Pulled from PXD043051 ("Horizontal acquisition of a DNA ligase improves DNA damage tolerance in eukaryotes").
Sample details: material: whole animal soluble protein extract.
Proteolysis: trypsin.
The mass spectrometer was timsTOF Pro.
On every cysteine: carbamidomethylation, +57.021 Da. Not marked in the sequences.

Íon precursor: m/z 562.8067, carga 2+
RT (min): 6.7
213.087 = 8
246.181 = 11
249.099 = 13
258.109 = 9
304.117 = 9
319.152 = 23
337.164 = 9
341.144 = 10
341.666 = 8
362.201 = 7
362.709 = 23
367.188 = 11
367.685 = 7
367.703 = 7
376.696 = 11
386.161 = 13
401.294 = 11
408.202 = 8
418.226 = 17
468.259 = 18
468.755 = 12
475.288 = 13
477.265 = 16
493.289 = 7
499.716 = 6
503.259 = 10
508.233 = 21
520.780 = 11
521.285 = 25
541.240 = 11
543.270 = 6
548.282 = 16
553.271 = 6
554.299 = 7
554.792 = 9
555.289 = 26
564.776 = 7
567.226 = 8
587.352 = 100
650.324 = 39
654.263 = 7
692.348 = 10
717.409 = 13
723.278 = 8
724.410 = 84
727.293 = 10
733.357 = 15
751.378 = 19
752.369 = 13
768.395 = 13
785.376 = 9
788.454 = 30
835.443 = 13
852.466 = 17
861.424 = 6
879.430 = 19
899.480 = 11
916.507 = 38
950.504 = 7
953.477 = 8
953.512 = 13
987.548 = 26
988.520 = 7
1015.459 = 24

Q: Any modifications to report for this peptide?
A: None to report.

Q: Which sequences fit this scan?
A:
- HAQAIETQVK	0.99

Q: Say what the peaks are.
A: 246.18 y2; 319.15 b3-H2O; 337.16 b3; 367.19 b7-H2O++; 408.20 b4; 475.29 y4; 493.29 a5; 521.29 b5; 554.30 precursor-NH3++; 650.32 b6; 717.41 y6; 733.36 b7-H2O; 751.38 b7; 788.45 y7; 861.42 b8-H2O; 879.43 b8; 899.48 y8-NH3; 916.51 y8; 987.55 y9

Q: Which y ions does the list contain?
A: y2, y4, y6, y7, y8 and y9.

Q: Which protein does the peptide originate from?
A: t-SNARE coiled-coil homology domain-containing protein (JYZ213_LOCUS3884, A0A813R4N2, Adineta steineri), residues 22 to 31; the same sequence is also encoded elsewhere (other genes: 2).

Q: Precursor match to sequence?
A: The theoretical m/z is 562.8066, which gives an error of +0.2 ppm.